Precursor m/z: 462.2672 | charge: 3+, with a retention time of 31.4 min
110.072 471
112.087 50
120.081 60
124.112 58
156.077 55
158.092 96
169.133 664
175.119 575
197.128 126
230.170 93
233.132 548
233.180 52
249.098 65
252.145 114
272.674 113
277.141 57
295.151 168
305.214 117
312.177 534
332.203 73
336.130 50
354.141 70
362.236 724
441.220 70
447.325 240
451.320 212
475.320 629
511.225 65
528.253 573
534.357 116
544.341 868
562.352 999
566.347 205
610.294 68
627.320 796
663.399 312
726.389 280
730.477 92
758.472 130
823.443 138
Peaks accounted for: [(562.352, "b(3)"), (544.341, "b(3)-H2O"), (627.320, "y(5)"), (362.236, "b(1)"), (169.133, "internal PV-CO"), (475.320, "b(2)"), (175.119, "y(1)"), (528.253, "y(4)"), (312.177, "y(2)"), (110.072, "Imm-H"), (726.389, "y(6)"), (447.325, "a(2)"), (295.151, "y(2)-NH3"), (823.443, "y(7)"), (758.472, "b(5)"), (197.128, "internal PV"), (305.214, "cleaved tag"), (534.357, "a(3)"), (158.092, "y(1)-NH3"), (730.477, "a(5)"), (441.220, "y(3)"), (354.141, "internal SEH"), (610.294, "y(5)-NH3"), (511.225, "y(4)-NH3"), (112.087, "Imm-R-NH3"), (336.130, "internal SEH-H2O")]
ID: (tmtpro)-GISPVVSEHR (99%)
Modified residues: a TMTpro tag on the N-terminus
Calculated monoisotopic mass: 1383.7795 Da
Matched intensity: 81%
Backbone bonds with an ion: 9 of 9
Species: Homo sapiens
Order not shown by the fragments: none

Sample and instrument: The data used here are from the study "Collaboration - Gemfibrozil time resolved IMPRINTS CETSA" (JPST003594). Sample: Homo sapiens. Recorded for this sample: strain: PC3; fraction: 7. Digest: trypsin. Spectra were acquired by HCD fragmentation; the instrument was Q Exactive.